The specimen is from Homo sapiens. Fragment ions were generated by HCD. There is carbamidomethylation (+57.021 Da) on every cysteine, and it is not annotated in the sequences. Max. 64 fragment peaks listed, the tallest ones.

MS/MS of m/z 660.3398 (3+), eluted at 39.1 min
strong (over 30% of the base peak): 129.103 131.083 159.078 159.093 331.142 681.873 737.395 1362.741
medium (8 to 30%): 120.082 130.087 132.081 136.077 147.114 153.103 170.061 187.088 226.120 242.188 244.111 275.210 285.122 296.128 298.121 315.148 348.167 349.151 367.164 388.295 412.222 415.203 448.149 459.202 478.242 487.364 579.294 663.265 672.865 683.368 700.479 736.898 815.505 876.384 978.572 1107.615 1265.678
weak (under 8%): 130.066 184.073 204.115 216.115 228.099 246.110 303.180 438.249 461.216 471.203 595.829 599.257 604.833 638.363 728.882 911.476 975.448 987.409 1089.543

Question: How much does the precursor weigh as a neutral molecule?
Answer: Neutral mass: 1977.998 Da; formula: (m/z − 1.00728) × 3.

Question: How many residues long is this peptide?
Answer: Residues: 18.

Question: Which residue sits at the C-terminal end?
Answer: That is lysine (K).

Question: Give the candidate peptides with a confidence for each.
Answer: SASGWQPGTEYDNVVLKK
Confidence: high
Lower-ranked matches: nothing close

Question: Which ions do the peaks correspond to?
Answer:
y1-H2O	129.103
y1-NH3	130.087
a2	131.083
imm Y	136.077
y1	147.114
b2	159.078
imm W	159.093
internal GW-CO	216.115
internal QP	226.120
b3-H2O	228.099
internal LK	242.188
internal GW	244.111
b3	246.110
y2	275.210
b4-H2O	285.122
internal WQ	315.148
internal SGW	331.142
y3	388.295
internal SGWQ	459.202
b5-H2O	471.203
y4	487.364
y10-H2O^2	595.829
b6-H2O	599.257
y10^2	604.833
internal PGTEYD	663.265
y12-H2O^2	672.865
y12^2	681.873
y6	700.479
y13-H2O^2	736.898
y13-NH3^2	737.395
y7	815.505
y8	978.572
y9	1107.615
y11	1265.678
y12	1362.741

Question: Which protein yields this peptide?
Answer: Docking protein 2 (DOK2, O60496), residues 392 to 409.

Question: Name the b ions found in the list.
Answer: b2 and b3.

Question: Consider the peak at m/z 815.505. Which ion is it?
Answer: mz=815.505; ion=y7; description=the last 7 residues (DNVVLKK), charge 1+